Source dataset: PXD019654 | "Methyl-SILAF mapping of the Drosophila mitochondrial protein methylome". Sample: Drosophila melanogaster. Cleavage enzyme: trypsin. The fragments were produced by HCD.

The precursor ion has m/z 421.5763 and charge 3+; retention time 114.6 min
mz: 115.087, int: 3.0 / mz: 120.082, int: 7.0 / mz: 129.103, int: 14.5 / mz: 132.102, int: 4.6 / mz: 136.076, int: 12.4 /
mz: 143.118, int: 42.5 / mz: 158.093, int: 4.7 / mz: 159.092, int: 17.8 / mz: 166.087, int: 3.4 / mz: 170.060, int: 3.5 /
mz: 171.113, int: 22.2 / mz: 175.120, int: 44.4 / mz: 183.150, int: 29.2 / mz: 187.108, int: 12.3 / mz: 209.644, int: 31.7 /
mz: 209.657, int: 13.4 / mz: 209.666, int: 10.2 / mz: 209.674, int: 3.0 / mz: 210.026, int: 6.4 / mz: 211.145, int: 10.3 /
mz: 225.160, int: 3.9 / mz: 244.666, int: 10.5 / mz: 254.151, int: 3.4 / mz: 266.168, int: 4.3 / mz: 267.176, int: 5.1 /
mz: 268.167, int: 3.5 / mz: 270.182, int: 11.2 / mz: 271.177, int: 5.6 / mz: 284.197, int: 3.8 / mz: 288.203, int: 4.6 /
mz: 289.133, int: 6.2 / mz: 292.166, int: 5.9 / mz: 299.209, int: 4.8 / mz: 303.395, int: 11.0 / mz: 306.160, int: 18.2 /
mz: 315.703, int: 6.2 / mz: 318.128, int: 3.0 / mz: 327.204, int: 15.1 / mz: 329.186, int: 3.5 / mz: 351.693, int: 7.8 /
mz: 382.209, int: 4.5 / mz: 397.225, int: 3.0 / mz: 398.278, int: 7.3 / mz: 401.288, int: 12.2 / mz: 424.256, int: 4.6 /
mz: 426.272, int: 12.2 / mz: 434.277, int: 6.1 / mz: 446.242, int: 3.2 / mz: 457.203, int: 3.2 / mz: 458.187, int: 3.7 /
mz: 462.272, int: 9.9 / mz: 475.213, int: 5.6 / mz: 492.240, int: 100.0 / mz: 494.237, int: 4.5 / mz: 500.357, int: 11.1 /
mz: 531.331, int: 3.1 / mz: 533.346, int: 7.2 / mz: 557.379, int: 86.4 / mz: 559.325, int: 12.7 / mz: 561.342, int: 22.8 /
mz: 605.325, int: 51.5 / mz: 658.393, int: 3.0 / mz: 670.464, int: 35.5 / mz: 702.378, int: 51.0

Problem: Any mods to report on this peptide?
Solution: No.

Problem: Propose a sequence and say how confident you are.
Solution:
1. YKGLVPLWMR, very strong

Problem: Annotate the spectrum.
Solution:
y1 +R	175.120
y2 +M	306.160
y3 +W	492.240
y4 +L	605.325
y5 +P	702.378
y5 2+	351.693
b2 +YK	292.166
b4 +GL	462.272
b5 +V	561.342
b6 +P	658.393
y1-NH3	158.093
y2-NH3	289.133
y3-NH3	475.213
a4	434.277
a5	533.346
internal GL-CO	143.118
internal GL	171.113
internal PL-CO	183.150
internal PL	211.145
internal GLV	270.182
internal KGL	299.209
internal WM	318.128
internal PLW	397.225
internal KGLV	398.278
imm(Y)	136.076
imm(W)	159.092

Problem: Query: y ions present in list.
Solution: y1, y2, y3, y4 and y5.

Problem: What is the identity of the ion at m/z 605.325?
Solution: Peak at m/z 605.325, assigned y4: the last 4 residues (LWMR), charge 1+.

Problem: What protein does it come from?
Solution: Phosphate carrier protein, mitochondrial (Mpcp1, Q7JUS9), residues 227 to 236; it is shared, with other genes numbering 1.

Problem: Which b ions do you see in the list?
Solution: b2, b4, b5 and b6.